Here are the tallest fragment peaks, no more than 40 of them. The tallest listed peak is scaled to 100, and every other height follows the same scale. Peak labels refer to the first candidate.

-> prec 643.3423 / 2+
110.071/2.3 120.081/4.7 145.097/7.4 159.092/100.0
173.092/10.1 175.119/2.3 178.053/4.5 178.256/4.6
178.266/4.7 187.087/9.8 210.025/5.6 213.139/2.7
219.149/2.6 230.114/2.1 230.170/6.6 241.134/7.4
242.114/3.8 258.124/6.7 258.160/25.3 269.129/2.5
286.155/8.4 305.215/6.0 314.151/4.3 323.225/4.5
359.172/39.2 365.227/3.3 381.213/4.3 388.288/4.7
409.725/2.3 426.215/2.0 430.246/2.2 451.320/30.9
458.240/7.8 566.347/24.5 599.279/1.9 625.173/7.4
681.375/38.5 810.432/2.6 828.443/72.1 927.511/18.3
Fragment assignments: 451.320 = y1 +K[TMTpro]; 566.347 = y2 +D; 681.375 = y3 +D; 828.443 = y4 +F; 927.511 = y5 +V; 173.092 = b2 +TA; 359.172 = b3 +W; 458.240 = b4 +V; 810.432 = y4-H2O; 145.097 = a2; 430.246 = a4; 258.124 = int. AW; 258.160 = int. WV-CO; 286.155 = int. WV; 120.081 = imm F; 159.092 = imm W; 305.215 = cleaved tag
Peptide call: TAWVFDDK[TMTpro]
Assignment confidence: 0.99
PTMs: a TMTpro tag on K8 | Formula: C54[13C]7H89N11[15N]2O17 | Calculated monoisotopic mass: 1284.6675 Da | Precursor error: +2.0 ppm | Share of listed intensity explained: 81% | Cleavages seen: 6 of 7 | Species: Mus musculus | Stretches of unproven order: T1-A2

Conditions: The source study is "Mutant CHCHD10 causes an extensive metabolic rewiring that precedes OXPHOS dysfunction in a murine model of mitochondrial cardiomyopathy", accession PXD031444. The sample originates from Mus musculus. The peptides come from proteins digested with trypsin. Acquisition details: instrument Orbitrap Fusion Lumos, fragmentation HCD.